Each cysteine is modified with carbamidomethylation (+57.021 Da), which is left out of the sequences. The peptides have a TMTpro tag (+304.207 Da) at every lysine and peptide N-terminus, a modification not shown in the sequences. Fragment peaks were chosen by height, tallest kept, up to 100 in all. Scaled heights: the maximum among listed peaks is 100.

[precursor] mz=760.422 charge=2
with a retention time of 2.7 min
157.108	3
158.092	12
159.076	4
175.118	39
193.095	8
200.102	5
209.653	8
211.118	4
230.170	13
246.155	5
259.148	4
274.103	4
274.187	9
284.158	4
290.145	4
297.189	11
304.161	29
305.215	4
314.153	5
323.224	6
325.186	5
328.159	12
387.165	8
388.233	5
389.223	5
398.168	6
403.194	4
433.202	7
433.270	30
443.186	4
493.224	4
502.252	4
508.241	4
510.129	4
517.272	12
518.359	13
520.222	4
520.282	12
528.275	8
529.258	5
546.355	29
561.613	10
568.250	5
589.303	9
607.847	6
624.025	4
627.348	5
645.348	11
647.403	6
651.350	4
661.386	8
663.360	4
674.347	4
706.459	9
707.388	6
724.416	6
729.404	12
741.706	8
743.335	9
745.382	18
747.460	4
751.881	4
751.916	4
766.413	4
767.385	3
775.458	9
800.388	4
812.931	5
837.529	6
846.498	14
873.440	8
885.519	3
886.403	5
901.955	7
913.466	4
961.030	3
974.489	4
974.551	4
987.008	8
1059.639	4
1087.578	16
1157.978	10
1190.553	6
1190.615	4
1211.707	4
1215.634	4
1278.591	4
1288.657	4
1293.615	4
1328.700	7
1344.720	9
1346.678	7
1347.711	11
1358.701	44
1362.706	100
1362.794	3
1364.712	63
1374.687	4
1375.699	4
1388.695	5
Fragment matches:
175.118 y1 +R
304.161 y2 +E
433.202 y3 +E
674.347 y5 +QL
745.382 y6 +A
873.440 y7 +Q
974.489 y8 +T
1087.578 y9 +L
433.270 b1 +Q
546.355 b2 +L
647.403 b3 +T
775.458 b4 +Q
846.498 b5 +A
974.551 b6 +Q
157.108 y1-H2O
158.092 y1-NH3
528.275 y4-H2O
529.258 y4-NH3
1328.700 b9-NH3
518.359 a2
328.159 int(QAQ)
305.215 whole tag
Likeliest peptide: QLTQAQLEER
Confidence: 99%
PTMs: only the fixed ones; Chemical formula: C58[13C]7H111N17[15N]2O22; Theoretical neutral mass: 1518.8327 Da; Explained intensity: 30%; Bond coverage: 9 of 9; Protein's organism: Homo sapiens; Neutral mass: 1518.829 Da

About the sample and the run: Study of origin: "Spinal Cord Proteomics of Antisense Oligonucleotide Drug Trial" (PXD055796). The sample was taken from Homo sapiens. The sample: run type: fraction series; material: spinal cord tissue; extract: high-pH reversed-phase peptide fraction; fraction: 54. The digest was prepared with trypsin. The mass spectrometer used was Orbitrap Astral, with HCD as the fragmentation method.